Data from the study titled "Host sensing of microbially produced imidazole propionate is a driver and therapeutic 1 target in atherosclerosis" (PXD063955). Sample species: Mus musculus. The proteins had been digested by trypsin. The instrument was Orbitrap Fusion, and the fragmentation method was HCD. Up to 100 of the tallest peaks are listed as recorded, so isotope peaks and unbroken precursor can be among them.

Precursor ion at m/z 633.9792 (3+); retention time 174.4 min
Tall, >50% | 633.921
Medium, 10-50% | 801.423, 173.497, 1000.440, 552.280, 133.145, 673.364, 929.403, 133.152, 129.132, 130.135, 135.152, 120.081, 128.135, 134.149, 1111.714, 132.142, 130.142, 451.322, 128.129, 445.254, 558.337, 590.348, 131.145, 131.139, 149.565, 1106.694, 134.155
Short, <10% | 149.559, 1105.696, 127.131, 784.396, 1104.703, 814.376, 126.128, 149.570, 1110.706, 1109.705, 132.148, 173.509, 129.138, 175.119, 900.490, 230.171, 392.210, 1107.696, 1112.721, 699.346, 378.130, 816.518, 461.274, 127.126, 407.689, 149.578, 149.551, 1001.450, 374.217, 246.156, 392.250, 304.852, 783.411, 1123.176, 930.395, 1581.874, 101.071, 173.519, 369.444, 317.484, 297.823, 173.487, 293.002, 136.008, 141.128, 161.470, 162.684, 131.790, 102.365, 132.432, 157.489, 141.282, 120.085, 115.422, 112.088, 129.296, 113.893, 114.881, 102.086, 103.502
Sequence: (+304.21)-SC(+57.02)FDDAVQDIAQAR (prob. 99%)
Modified residues: a TMTpro tag on the N-terminus and carbamidomethylation on C2
Formula: C73[13C]7H127N21[15N]2O28S
Monoisotopic mass: 1898.9117 Da
Share of listed intensity explained: 57%
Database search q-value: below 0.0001
Source protein: Kelch domain-containing protein 4 (Klhdc4, Q921I2)
Protein positions: 570-583
Protein's organism: Mus musculus
Observed mass: 1898.916 Da
Annotated peaks: imm(Q) at 101.071 | imm(R-NH3) at 112.088 | imm(F) at 120.081 | reporter at 126.128 | reporter at 127.126 | reporter at 127.131 | reporter at 128.129 | reporter at 128.135 | reporter at 129.132 | reporter at 129.138 | reporter at 130.135 | reporter at 130.142 | reporter at 131.139 | reporter at 131.145 | reporter at 132.142 | reporter at 132.148 | reporter at 133.145 | reporter at 133.152 | reporter at 134.149 | reporter at 134.155 | reporter at 135.152 | y1 at 175.119 | y2 at 246.156 | y3 at 374.217 | int. FDD at 378.130 | y7-H2O²⁺ at 392.210 | b1 at 392.250 | y4 at 445.254 | b2 at 552.280 | y5 at 558.337 | y6 at 673.364 | b3 at 699.346 | y7-H2O at 783.411 | y7-NH3 at 784.396 | y7 at 801.423 | b4 at 814.376 | y8 at 900.490 | b5 at 929.403 | b6 at 1000.440 | b6 iso1 at 1001.450